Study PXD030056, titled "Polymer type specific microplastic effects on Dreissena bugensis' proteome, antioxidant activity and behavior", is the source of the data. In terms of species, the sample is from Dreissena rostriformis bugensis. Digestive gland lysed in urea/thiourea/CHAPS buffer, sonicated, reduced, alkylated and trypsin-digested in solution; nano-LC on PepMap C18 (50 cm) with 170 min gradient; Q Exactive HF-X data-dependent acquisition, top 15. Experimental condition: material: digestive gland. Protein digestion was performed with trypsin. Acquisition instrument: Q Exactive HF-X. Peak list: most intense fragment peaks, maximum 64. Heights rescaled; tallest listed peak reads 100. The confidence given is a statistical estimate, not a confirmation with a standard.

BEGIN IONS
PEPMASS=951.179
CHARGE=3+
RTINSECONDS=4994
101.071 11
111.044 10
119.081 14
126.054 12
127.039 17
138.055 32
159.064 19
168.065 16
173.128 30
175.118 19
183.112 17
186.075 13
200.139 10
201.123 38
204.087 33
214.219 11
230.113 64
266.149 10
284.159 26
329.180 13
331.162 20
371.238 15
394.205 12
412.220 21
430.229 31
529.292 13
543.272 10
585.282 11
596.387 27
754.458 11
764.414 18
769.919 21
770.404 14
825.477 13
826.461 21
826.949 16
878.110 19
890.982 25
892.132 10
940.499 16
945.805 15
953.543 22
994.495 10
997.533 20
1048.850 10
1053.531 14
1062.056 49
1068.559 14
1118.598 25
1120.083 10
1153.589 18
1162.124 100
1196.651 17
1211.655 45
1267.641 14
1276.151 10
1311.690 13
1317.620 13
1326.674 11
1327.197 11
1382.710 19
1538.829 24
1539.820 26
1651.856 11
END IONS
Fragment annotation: no assignments
Candidate peptides: unidentified
Measured neutral mass: 2850.515 Da